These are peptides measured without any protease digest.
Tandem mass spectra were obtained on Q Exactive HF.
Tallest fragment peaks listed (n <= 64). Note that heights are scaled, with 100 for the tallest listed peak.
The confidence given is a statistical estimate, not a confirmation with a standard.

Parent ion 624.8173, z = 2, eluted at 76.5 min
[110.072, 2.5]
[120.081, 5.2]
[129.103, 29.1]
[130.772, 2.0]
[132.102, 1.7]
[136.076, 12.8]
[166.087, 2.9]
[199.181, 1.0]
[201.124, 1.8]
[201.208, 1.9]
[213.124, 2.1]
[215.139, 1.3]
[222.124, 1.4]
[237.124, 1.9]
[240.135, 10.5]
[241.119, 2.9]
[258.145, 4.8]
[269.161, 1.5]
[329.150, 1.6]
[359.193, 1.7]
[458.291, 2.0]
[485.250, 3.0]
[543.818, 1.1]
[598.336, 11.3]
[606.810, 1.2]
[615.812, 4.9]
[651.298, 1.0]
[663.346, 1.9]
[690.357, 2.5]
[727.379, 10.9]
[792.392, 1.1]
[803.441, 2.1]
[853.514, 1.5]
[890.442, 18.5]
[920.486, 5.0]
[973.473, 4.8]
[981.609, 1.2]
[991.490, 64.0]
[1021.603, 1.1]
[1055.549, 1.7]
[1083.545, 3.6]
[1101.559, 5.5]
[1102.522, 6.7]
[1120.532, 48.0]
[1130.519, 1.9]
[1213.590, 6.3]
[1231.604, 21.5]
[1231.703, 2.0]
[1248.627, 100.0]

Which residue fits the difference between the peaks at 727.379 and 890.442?
Here the gap is 163.063, a match for tyrosine (Y) with its residue mass of 163.063.

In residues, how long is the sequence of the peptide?
It has 9 residues.

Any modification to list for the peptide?
None.

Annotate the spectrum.
166.09 y1 +F, 329.15 y2 +Y, 485.25 y3 +R, 598.34 y4 +L, 727.38 y5 +E, 890.44 y6 +Y, 991.49 y7 +T, 1120.53 y8 +E, 258.15 b2 +KE, 359.19 b3 +T, 651.30 b5 +YE, 920.49 b7 +LR, 1083.55 b8 +Y, 973.47 y7-H2O, 1102.52 y8-H2O, 240.14 b2-H2O, 241.12 b2-NH3, 1055.55 a8, 615.81 precursor-H2O^2, 1248.63 precursor, 120.08 immonium F, 136.08 immonium Y

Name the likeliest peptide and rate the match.
KETYELRYF, 99%

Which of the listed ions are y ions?
y1, y2, y3, y4, y5, y6, y7 and y8.

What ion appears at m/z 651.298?
You are looking at b5 at m/z 651.298, which corresponds to the first 5 residues (KETYE), charge 1+.

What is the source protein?
Ribosomal protein eL22-like (RPL22L1, Q6P5R6), residues 101 to 109.

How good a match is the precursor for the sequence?
The m/z should be 624.8166 in theory, so the error is +1.1 ppm.